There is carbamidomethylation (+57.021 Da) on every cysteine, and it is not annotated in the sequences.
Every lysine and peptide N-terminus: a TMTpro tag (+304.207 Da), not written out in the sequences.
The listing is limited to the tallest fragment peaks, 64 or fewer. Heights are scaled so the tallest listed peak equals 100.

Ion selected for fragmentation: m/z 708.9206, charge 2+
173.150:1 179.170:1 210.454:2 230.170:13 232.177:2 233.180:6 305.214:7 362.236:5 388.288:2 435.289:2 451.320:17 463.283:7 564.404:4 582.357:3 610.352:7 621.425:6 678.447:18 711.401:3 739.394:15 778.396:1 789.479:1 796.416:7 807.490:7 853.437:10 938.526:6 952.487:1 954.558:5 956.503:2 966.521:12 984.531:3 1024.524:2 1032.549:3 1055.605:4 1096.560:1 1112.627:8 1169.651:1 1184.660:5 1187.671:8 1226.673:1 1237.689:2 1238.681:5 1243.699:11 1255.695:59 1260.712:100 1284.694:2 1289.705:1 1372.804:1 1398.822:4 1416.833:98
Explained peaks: y1+ (451.320), y2+ (564.404), y3+ (621.425), y4+ (678.447), y5+ (807.490), y6+ (954.558), y7+ (1055.605), b1+ (362.236), b2+ (463.283), b3+ (610.352), b4+ (739.394), b5+ (796.416), b6+ (853.437), b7+ (966.521), y5-H2O+ (789.479), a2+ (435.289), a3+ (582.357), a4+ (711.401), a7+ (938.526), precursor+ (1416.833), whole tag (305.214)
Leading candidate: GTFEGGLK
Confidence: 99%
Elemental formula: C52[13C]14H107N11[15N]4O18 | Intensity explained: 49% | Cleavages seen: 7 of 7 | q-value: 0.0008 | Neutral mass: 1415.827 Da

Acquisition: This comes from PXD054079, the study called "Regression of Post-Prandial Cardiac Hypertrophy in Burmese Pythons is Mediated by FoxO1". In terms of species, the sample is from Python bivittatus. Experimental condition: material: heart ventricle tissue; mixed: pooled feeding timepoints (TMT multiplex). Peptides were generated by digestion with trypsin. Instrument of acquisition: Q Exactive HF-X. Fragment peaks have been charge-reduced to 1+ wherever their charge could be determined.